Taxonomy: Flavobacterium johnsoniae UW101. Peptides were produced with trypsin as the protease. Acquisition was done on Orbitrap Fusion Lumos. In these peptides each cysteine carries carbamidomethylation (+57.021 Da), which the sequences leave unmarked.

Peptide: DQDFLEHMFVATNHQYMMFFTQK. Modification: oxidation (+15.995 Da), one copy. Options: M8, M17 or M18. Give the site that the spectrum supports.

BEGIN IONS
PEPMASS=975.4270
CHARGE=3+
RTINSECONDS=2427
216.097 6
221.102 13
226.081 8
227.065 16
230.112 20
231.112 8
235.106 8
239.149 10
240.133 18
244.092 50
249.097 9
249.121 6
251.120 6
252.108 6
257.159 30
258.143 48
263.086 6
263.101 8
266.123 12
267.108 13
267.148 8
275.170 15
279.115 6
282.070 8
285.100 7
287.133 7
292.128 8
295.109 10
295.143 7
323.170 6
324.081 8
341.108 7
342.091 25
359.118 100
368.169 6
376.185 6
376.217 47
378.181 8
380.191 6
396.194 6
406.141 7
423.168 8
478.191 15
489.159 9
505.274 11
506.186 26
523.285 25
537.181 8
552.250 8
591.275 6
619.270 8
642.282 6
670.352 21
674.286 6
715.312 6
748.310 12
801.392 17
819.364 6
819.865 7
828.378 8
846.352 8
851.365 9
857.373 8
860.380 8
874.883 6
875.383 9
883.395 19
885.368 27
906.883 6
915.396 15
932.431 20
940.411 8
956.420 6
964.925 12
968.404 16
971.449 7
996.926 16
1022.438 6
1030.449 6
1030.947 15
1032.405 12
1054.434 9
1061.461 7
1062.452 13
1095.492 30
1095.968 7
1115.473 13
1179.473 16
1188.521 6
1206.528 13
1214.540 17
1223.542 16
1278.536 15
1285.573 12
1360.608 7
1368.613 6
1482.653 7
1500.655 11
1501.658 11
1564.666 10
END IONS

Looking at y7 at 932.431, y8 at 1095.492 and b9 at 1179.473, the match is with M8, not with M17. Putting the modification on M8 matches y6 at 801.392, y7 at 932.431 and y8 at 1095.492; putting it on M18 does not. The modification is located at M8, i.e. DQDFLEHM[Oxidation]FVATNHQYMMFFTQK.

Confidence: 99%
Matched peaks: 275.170 -> y2, 376.217 -> y3, 523.285 -> y4, 670.352 -> y5, 801.392 -> y6, 932.431 -> y7, 1095.492 -> y8, 1223.542 -> y9, 1360.608 -> y10, 244.092 -> b2, 359.118 -> b3, 506.186 -> b4, 619.270 -> b5, 748.310 -> b6, 885.368 -> b7, 1032.405 -> b8, 1179.473 -> b9, 1278.536 -> b10, 1564.666 -> b13, 851.365 -> b14++, 915.396 -> b15++, 996.926 -> b16++, 1062.452 -> b17++, 257.159 -> y2-H2O, 258.143 -> y2-NH3, 505.274 -> y4-H2O, 1206.528 -> y9-NH3, 226.081 -> b2-H2O, 227.065 -> b2-NH3, 341.108 -> b3-H2O, 342.091 -> b3-NH3, 489.159 -> b4-NH3, 968.404 -> b8-CH4SO, 1115.473 -> b9-CH4SO, 1214.540 -> b10-CH4SO, 1285.573 -> b11-CH4SO, 906.883 -> b15-NH3++, 216.097 -> a2, 478.191 -> a4, 591.275 -> a5, 857.373 -> a7, 230.112 -> int. TQ, 231.112 -> int. FT-H2O, 235.106 -> int. DF-CO, 249.097 -> int. EH-H2O, 249.121 -> int. FT, 251.120 -> int. MF-CO, 252.108 -> int. NH, 263.086 -> int. MM, 263.101 -> int. DF, 266.123 -> int. HQ, 267.108 -> int. EH, 267.148 -> int. FF-CO, 279.115 -> int. MF, 285.100 -> int. HM[Oxidation], 287.133 -> int. ATN, 292.128 -> int. QY, 295.109 -> int. M[Oxidation]F, 295.143 -> int. FF, 376.185 -> int. DFL, 380.191 -> int. LEH, 423.168 -> int. QYM